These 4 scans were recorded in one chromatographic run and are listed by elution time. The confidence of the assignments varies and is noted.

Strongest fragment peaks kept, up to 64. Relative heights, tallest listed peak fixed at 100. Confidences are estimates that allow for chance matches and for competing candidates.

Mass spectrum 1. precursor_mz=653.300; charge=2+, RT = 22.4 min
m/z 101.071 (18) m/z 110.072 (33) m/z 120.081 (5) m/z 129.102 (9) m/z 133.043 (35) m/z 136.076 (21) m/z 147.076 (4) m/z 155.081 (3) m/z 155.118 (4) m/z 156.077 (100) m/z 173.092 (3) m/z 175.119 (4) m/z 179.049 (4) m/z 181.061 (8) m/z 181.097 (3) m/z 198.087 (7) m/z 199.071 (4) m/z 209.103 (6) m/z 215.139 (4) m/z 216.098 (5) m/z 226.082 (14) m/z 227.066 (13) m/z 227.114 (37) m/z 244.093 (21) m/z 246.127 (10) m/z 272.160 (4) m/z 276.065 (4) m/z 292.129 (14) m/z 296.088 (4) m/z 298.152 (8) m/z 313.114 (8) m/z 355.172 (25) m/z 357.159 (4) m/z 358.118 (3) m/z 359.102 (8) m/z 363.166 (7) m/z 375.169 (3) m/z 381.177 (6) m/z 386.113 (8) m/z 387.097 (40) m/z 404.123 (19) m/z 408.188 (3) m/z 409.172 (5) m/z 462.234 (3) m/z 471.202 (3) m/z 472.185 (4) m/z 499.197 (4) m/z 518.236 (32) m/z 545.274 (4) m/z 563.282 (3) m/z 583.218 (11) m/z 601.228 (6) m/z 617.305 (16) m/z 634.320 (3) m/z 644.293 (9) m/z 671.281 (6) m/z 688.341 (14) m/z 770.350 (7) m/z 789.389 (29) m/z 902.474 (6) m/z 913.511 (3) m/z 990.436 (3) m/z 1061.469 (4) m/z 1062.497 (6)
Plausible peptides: {"QDC(cam)ITAVYGAAH": 0.99}
Molecular formula: C55H84N16O19S
Termini: one end was not made by the enzyme
Labelled peaks:
m/z 101.071 (18) [a1] m/z 110.072 (33) [immonium H] m/z 120.081 (5) [unknown] m/z 129.102 (9) [unknown] m/z 133.043 (35) [immonium C(cam)] m/z 136.076 (21) [immonium Y] m/z 147.076 (4) [unknown] m/z 155.081 (3) [internal TA-H2O] m/z 155.118 (4) [unknown] m/z 156.077 (100) [y1] m/z 173.092 (3) [internal TA] m/z 175.119 (4) [unknown] m/z 179.049 (4) [unknown] m/z 181.061 (8) [unknown] m/z 181.097 (3) [unknown] m/z 198.087 (7) [unknown] m/z 199.071 (4) [unknown] m/z 209.103 (6) [y2-H2O] m/z 215.139 (4) [internal IT] m/z 216.098 (5) [a2] m/z 226.082 (14) [b2-H2O] m/z 227.066 (13) [b2-NH3] m/z 227.114 (37) [y2] m/z 244.093 (21) [b2] m/z 246.127 (10) [unknown] m/z 272.160 (4) [internal TAV] m/z 276.065 (4) [internal DC(cam)] m/z 292.129 (14) [internal YGA] m/z 296.088 (4) [unknown] m/z 298.152 (8) [y3] m/z 313.114 (8) [unknown] m/z 355.172 (25) [y4] m/z 357.159 (4) [internal C(cam)IT-H2O] m/z 358.118 (3) [unknown] m/z 359.102 (8) [unknown] m/z 363.166 (7) [internal YGAA] m/z 375.169 (3) [internal C(cam)IT] m/z 381.177 (6) [unknown] m/z 386.113 (8) [b3-H2O] m/z 387.097 (40) [b3-NH3] m/z 404.123 (19) [b3] m/z 408.188 (3) [unknown] m/z 409.172 (5) [unknown] m/z 462.234 (3) [unknown] m/z 471.202 (3) [unknown] m/z 472.185 (4) [unknown] m/z 499.197 (4) [b4-H2O] m/z 518.236 (32) [y5] m/z 545.274 (4) [unknown] m/z 563.282 (3) [unknown] m/z 583.218 (11) [unknown] m/z 601.228 (6) [b5-NH3] m/z 617.305 (16) [y6] m/z 634.320 (3) [unknown] m/z 644.293 (9) [parent-H2O 2+] m/z 671.281 (6) [b6-H2O] m/z 688.341 (14) [y7] m/z 770.350 (7) [b7-H2O] m/z 789.389 (29) [y8] m/z 902.474 (6) [y9] m/z 913.511 (3) [unknown] m/z 990.436 (3) [b9-H2O] m/z 1061.469 (4) [b10-H2O] m/z 1062.497 (6) [y10]

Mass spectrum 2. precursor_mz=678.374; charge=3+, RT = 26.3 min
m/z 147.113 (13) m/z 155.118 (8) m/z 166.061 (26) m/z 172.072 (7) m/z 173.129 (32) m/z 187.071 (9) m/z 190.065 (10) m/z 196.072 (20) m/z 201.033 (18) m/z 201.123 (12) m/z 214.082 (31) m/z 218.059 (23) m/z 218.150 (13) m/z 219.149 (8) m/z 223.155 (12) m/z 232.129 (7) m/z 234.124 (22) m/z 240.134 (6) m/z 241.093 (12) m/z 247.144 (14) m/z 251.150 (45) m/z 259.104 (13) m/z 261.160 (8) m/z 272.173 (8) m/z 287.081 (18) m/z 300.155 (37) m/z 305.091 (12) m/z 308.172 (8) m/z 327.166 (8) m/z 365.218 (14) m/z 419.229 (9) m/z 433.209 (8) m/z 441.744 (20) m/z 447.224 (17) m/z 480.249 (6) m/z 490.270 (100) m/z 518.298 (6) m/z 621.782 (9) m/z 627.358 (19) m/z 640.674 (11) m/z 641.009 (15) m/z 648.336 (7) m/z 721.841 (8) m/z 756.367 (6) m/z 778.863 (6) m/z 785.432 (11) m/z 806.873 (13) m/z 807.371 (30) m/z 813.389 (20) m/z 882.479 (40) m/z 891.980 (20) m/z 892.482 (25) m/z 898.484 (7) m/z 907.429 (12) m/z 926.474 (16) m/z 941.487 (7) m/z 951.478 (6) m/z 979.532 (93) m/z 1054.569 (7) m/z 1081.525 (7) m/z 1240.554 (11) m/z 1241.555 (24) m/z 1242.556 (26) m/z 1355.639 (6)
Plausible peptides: {"IHGN(deam)GLYGLKPPSAPLNAGR": 0.85}
Molecular formula: C91H145N27O26
Labelled peaks:
m/z 147.113 (13) [unknown] m/z 155.118 (8) [unknown] m/z 166.061 (26) [unknown] m/z 172.072 (7) [unknown] m/z 173.129 (32) [unknown] m/z 187.071 (9) [unknown] m/z 190.065 (10) [unknown] m/z 196.072 (20) [unknown] m/z 201.033 (18) [unknown] m/z 201.123 (12) [unknown] m/z 214.082 (31) [unknown] m/z 218.059 (23) [unknown] m/z 218.150 (13) [unknown] m/z 219.149 (8) [unknown] m/z 223.155 (12) [a2] m/z 232.129 (7) [unknown] m/z 234.124 (22) [unknown] m/z 240.134 (6) [unknown] m/z 241.093 (12) [unknown] m/z 247.144 (14) [unknown] m/z 251.150 (45) [b2] m/z 259.104 (13) [unknown] m/z 261.160 (8) [unknown] m/z 272.173 (8) [unknown] m/z 287.081 (18) [unknown] m/z 300.155 (37) [unknown] m/z 305.091 (12) [unknown] m/z 308.172 (8) [b3] m/z 327.166 (8) [unknown] m/z 365.218 (14) [unknown] m/z 419.229 (9) [unknown] m/z 433.209 (8) [unknown] m/z 441.744 (20) [y9 2+] m/z 447.224 (17) [unknown] m/z 480.249 (6) [unknown] m/z 490.270 (100) [y10 2+] m/z 518.298 (6) [unknown] m/z 621.782 (9) [unknown] m/z 627.358 (19) [y6] m/z 640.674 (11) [y19 3+] m/z 641.009 (15) [y19 3+ isotope] m/z 648.336 (7) [unknown] m/z 721.841 (8) [unknown] m/z 756.367 (6) [b7] m/z 778.863 (6) [unknown] m/z 785.432 (11) [y8] m/z 806.873 (13) [unknown] m/z 807.371 (30) [unknown] m/z 813.389 (20) [b8] m/z 882.479 (40) [y9] m/z 891.980 (20) [y18 2+] m/z 892.482 (25) [b18-H2O 2+] m/z 898.484 (7) [a9] m/z 907.429 (12) [unknown] m/z 926.474 (16) [b9] m/z 941.487 (7) [unknown] m/z 951.478 (6) [unknown] m/z 979.532 (93) [y10] m/z 1054.569 (7) [b10] m/z 1081.525 (7) [unknown] m/z 1240.554 (11) [unknown] m/z 1241.555 (24) [unknown] m/z 1242.556 (26) [unknown] m/z 1355.639 (6) [unknown]

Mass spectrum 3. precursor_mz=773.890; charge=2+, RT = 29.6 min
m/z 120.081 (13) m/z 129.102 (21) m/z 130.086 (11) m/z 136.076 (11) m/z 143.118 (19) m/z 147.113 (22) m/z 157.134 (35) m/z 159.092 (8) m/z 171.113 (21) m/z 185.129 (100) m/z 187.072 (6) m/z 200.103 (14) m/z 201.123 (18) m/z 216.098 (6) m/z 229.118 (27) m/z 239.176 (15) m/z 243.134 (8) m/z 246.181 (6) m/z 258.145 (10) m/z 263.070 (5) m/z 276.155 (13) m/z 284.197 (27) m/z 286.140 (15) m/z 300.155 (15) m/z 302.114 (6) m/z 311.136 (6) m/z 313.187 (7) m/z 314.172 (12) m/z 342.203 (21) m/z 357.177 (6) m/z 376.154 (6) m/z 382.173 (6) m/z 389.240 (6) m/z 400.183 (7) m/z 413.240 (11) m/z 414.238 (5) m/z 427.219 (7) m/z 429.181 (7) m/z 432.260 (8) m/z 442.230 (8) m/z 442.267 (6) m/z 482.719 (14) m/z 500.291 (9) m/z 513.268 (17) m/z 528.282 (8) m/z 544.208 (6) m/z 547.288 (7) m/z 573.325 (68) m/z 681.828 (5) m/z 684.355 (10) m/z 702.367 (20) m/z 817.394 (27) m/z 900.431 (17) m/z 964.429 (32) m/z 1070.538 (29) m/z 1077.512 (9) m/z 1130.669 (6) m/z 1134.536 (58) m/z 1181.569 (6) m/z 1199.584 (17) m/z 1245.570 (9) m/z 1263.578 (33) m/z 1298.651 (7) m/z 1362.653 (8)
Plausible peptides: {"LAVEGLM(ox)DEPSLEK": 0.99}
Molecular formula: C66H111N15O25S
Termini: one end was not made by the enzyme
Labelled peaks:
m/z 120.081 (13) [unknown] m/z 129.102 (21) [y1-H2O] m/z 130.086 (11) [y1-NH3] m/z 136.076 (11) [unknown] m/z 143.118 (19) [internal AV-CO] m/z 147.113 (22) [y1] m/z 157.134 (35) [a2] m/z 159.092 (8) [unknown] m/z 171.113 (21) [internal AV] m/z 185.129 (100) [b2] m/z 187.072 (6) [internal EG] m/z 200.103 (14) [unknown] m/z 201.123 (18) [internal SL] m/z 216.098 (6) [unknown] m/z 229.118 (27) [internal VE] m/z 239.176 (15) [unknown] m/z 243.134 (8) [internal LE] m/z 246.181 (6) [unknown] m/z 258.145 (10) [y2-H2O] m/z 263.070 (5) [internal M(ox)D] m/z 276.155 (13) [y2] m/z 284.197 (27) [b3] m/z 286.140 (15) [internal VEG] m/z 300.155 (15) [internal AVE] m/z 302.114 (6) [unknown] m/z 311.136 (6) [unknown] m/z 313.187 (7) [unknown] m/z 314.172 (12) [unknown] m/z 342.203 (21) [unknown] m/z 357.177 (6) [internal AVEG] m/z 376.154 (6) [internal LM(ox)D] m/z 382.173 (6) [unknown] m/z 389.240 (6) [y3] m/z 400.183 (7) [unknown] m/z 413.240 (11) [b4] m/z 414.238 (5) [unknown] m/z 427.219 (7) [internal EPSL] m/z 429.181 (7) [unknown] m/z 432.260 (8) [unknown] m/z 442.230 (8) [unknown] m/z 442.267 (6) [unknown] m/z 482.719 (14) [y8 2+] m/z 500.291 (9) [unknown] m/z 513.268 (17) [unknown] m/z 528.282 (8) [unknown] m/z 544.208 (6) [unknown] m/z 547.288 (7) [unknown] m/z 573.325 (68) [y5] m/z 681.828 (5) [y12 2+] m/z 684.355 (10) [y6-H2O] m/z 702.367 (20) [y6] m/z 817.394 (27) [y7] m/z 900.431 (17) [y8-CH4SO] m/z 964.429 (32) [y8] m/z 1070.538 (29) [y10-CH4SO] m/z 1077.512 (9) [y9] m/z 1130.669 (6) [unknown] m/z 1134.536 (58) [y10] m/z 1181.569 (6) [unknown] m/z 1199.584 (17) [y11-CH4SO] m/z 1245.570 (9) [y11-H2O] m/z 1263.578 (33) [y11] m/z 1298.651 (7) [y12-CH4SO] m/z 1362.653 (8) [y12]

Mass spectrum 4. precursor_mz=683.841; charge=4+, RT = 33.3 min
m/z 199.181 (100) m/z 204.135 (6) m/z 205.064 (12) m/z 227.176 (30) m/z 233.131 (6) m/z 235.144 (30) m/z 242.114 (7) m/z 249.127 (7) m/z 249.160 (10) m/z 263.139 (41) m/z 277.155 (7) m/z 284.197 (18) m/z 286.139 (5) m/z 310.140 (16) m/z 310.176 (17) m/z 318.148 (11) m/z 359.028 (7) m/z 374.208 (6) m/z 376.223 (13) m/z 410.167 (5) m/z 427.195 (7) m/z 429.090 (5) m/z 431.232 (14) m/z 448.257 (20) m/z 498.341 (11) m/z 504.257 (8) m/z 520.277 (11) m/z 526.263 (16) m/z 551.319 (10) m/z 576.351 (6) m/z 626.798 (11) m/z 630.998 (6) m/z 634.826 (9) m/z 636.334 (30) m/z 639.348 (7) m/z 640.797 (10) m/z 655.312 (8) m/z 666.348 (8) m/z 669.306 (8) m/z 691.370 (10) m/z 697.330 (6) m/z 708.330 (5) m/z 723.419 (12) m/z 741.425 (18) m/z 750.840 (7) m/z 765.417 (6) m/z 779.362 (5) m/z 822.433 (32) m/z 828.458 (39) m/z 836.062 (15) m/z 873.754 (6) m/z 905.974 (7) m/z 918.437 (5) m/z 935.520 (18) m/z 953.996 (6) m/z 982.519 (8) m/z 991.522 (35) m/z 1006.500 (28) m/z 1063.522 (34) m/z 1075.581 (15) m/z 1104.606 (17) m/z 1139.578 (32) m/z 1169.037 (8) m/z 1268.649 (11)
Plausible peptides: {"ILGLDDSALKDNNHYPYDLAH(cam)YK": 0.30}
Labelled peaks:
m/z 199.181 (100) [a2] m/z 204.135 (6) [unknown] m/z 205.064 (12) [unknown] m/z 227.176 (30) [b2] m/z 233.131 (6) [unknown] m/z 235.144 (30) [unknown] m/z 242.114 (7) [unknown] m/z 249.127 (7) [unknown] m/z 249.160 (10) [unknown] m/z 263.139 (41) [unknown] m/z 277.155 (7) [unknown] m/z 284.197 (18) [b3] m/z 286.139 (5) [internal GLD] m/z 310.140 (16) [unknown] m/z 310.176 (17) [y2] m/z 318.148 (11) [unknown] m/z 359.028 (7) [unknown] m/z 374.208 (6) [unknown] m/z 376.223 (13) [unknown] m/z 410.167 (5) [unknown] m/z 427.195 (7) [unknown] m/z 429.090 (5) [unknown] m/z 431.232 (14) [unknown] m/z 448.257 (20) [unknown] m/z 498.341 (11) [unknown] m/z 504.257 (8) [y3] m/z 520.277 (11) [unknown] m/z 526.263 (16) [unknown] m/z 551.319 (10) [unknown] m/z 576.351 (6) [unknown] m/z 626.798 (11) [unknown] m/z 630.998 (6) [unknown] m/z 634.826 (9) [unknown] m/z 636.334 (30) [unknown] m/z 639.348 (7) [unknown] m/z 640.797 (10) [unknown] m/z 655.312 (8) [unknown] m/z 666.348 (8) [unknown] m/z 669.306 (8) [unknown] m/z 691.370 (10) [unknown] m/z 697.330 (6) [unknown] m/z 708.330 (5) [unknown] m/z 723.419 (12) [unknown] m/z 741.425 (18) [unknown] m/z 750.840 (7) [unknown] m/z 765.417 (6) [unknown] m/z 779.362 (5) [y19 3+] m/z 822.433 (32) [unknown] m/z 828.458 (39) [unknown] m/z 836.062 (15) [y21 3+] m/z 873.754 (6) [y22 3+] m/z 905.974 (7) [unknown] m/z 918.437 (5) [unknown] m/z 935.520 (18) [unknown] m/z 953.996 (6) [unknown] m/z 982.519 (8) [unknown] m/z 991.522 (35) [unknown] m/z 1006.500 (28) [unknown] m/z 1063.522 (34) [y8] m/z 1075.581 (15) [unknown] m/z 1104.606 (17) [unknown] m/z 1139.578 (32) [unknown] m/z 1169.037 (8) [unknown] m/z 1268.649 (11) [unknown]

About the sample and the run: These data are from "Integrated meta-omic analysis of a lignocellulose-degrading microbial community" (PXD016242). Sample conditions: organism: SEM1b microbial consortium (Ruminiclostridium thermocellum, Coprothermobacter proteolyticus, Methanothermobacter thermautotrophicus and others); material: cells from culture; medium: spruce cellulose medium; time: 38 h. For digestion, trypsin was used. Instrument: Q Exactive; fragmentation: HCD.